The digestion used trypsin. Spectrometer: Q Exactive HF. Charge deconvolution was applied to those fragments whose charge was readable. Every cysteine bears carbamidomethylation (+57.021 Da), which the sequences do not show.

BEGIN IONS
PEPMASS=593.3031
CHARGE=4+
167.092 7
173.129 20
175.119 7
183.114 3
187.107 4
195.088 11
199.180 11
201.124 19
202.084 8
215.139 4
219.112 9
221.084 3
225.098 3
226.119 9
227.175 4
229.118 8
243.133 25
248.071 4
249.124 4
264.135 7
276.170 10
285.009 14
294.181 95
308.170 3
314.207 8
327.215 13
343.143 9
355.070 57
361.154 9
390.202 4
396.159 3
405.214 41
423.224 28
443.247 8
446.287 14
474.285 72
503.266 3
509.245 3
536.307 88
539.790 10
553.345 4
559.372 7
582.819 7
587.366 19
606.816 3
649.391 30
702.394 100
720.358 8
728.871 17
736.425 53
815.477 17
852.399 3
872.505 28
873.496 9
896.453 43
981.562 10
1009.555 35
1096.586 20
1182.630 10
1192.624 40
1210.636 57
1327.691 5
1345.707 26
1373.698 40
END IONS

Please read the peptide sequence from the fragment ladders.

In neutral form, the 4+ precursor at m/z 593.3031 has a mass of 2369.183 Da.

y series, C-terminal residue first, counted from water plus a proton (19.018):
y2 294.181: +275.163 = a gap (could be F + K, in either order)
y3 423.224: +129.043 = E
y4 536.307: +113.083 = L/I
y5 649.391: +113.084 = L/I
y6 736.425: +87.034 = S
y7 896.453: +160.028 = C(+57.02)
Subtract the last y ion from the whole peptide (MH+): 1473.74 = an unread stretch

b series | from N-terminus | start H+ (1.007):
b 327.215: +326.208 = an unread stretch
b 474.285: +147.070 = F
b 587.366: +113.081 = L/I
b 702.394: +115.028 = D
b 815.477: +113.083 = L/I
b 872.505: +57.028 = G
b 1009.555: +137.050 = H
b 1096.586: +87.031 = S
b 1210.636: +114.050 = N
b 1373.698: +163.062 = Y

Across the two ladders, b 1373.698 to the complement of y 896.453: 101.05 = T

What the steps support is [326.208 Da]FLDLGHSNYTCSLLE[275.163 Da]; they leave the rest open. L is written for L/I.

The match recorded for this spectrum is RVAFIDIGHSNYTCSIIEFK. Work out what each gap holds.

RVA accounts for the 326.208 gap (calc. 326.207).
FK accounts for the 275.163 gap (calc. 275.163).
Its calculated mass is 2369.184 Da, and the precursor gives 2369.183.

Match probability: 99%
Assigned peaks: 702.39 (b6); 294.18 (y2); 536.31 (y4); 474.29 (b4); 1210.64 (b11); 736.43 (y6); 896.45 (y7); 405.21 (y3-H2O); 1192.62 (b11-H2O); 1373.70 (b12); 1009.56 (b9); 649.39 (y5); 423.22 (y3); 872.51 (b8); 1345.71 (a12); 243.13 (internal-IE); 173.13 (internal-SI-CO); 1096.59 (b10); 587.37 (b5); 201.12 (internal-SI); 815.48 (b7); 728.87 (b13-H2O^2); 446.29 (a4); 327.22 (b3); 195.09 (internal-GH); 199.18 (internal-II-CO); 276.17 (y2-H2O); 1182.63 (a11); 539.79 (b10-H2O^2); 981.56 (a9); 361.15 (internal-CSI); 343.14 (internal-CSI-H2O); 219.11 (internal-AF); 202.08 (internal-SN); 314.21 (internal-SII); 443.25 (internal-SIIE); 229.12 (internal-ID); 167.09 (internal-GH-CO); 559.37 (a5); 248.07 (internal-CS); 215.14 (internal-IE-CO); 227.18 (internal-II); 390.20 (internal-IEF); 183.11 (internal-SI-H2O); 308.17 (internal-IGH); 852.40 (b15-H2O^2); 225.10 (internal-HS)